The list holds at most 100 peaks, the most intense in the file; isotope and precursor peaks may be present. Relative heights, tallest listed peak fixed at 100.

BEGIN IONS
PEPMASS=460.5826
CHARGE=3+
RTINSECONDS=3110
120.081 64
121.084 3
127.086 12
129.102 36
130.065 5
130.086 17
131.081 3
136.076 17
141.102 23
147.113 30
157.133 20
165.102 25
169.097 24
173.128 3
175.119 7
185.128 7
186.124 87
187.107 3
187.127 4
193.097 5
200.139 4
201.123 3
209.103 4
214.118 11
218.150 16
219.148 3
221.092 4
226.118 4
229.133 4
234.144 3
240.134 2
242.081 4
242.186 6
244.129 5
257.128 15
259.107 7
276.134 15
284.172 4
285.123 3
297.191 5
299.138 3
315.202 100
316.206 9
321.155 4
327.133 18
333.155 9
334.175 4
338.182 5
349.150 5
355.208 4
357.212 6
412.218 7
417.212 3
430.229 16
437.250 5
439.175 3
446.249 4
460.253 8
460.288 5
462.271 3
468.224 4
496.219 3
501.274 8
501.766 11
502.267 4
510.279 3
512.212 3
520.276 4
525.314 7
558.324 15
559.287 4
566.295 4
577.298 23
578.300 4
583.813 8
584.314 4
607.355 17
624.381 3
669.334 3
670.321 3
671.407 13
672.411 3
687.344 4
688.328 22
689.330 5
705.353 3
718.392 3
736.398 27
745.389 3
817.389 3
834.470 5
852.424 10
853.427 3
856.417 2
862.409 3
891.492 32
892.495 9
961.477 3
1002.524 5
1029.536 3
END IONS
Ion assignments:
m/z 147.113: y1
m/z 218.150: y2
m/z 315.202: y3
m/z 430.229: y4
m/z 558.324: y5
m/z 671.407: y6
m/z 834.470: y7
m/z 891.492: y8
m/z 446.249: y8 2+
m/z 510.279: y9 2+
m/z 583.813: y10 2+
m/z 214.118: b2
m/z 129.102: y1-H2O
m/z 130.086: y1-NH3
m/z 200.139: y2-H2O
m/z 201.123: y2-NH3
m/z 297.191: y3-H2O
m/z 412.218: y4-H2O
m/z 1002.524: y9-NH3
m/z 501.274: y9-H2O 2+
m/z 501.766: y9-NH3 2+
m/z 186.124: a2
m/z 141.102: internal PA-CO
m/z 169.097: internal PA
m/z 193.097: internal GY-CO
m/z 221.092: internal GY
m/z 242.186: internal LK
m/z 244.129: internal KD
m/z 276.134: internal FQ
m/z 333.155: internal FQG
m/z 334.175: internal GYL
m/z 349.150: internal QGY
m/z 357.212: internal LKD
m/z 462.271: internal GYLK
m/z 496.219: internal FQGY
m/z 520.276: internal YLKD
m/z 120.081: imm F
m/z 136.076: imm Y
m/z 121.084: imm F isotope
m/z 187.127: a2 isotope
m/z 316.206: y3 isotope
m/z 502.267: y9-NH3 2+ isotope
m/z 584.314: y10 2+ isotope
m/z 672.411: y6 isotope
m/z 892.495: y8 isotope
Best match: NVFQGYLKDPAK
Est. probability: 99%
Mods: none; Formula: C64H98N16O18; Precursor mass error: +1.1 ppm; Intensity explained: 65%; Bond coverage: 10 of 11; Protein match: Long-chain-fatty-acid--CoA ligase 1 (ACSL1, P33121); Location: 514-525; Observed mass: 1378.726 Da; Order not fixed by the main ion series: N1-V2

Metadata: The analysed material came from Homo sapiens. Sample details: clinical group: histologically normal; time: fetal; material: liver; extract: basic reversed-phase peptide fractionation; method: basic reversed-phase fractionation, LTQ Orbitrap Elite; fraction: 35. The fragments were produced by HCD.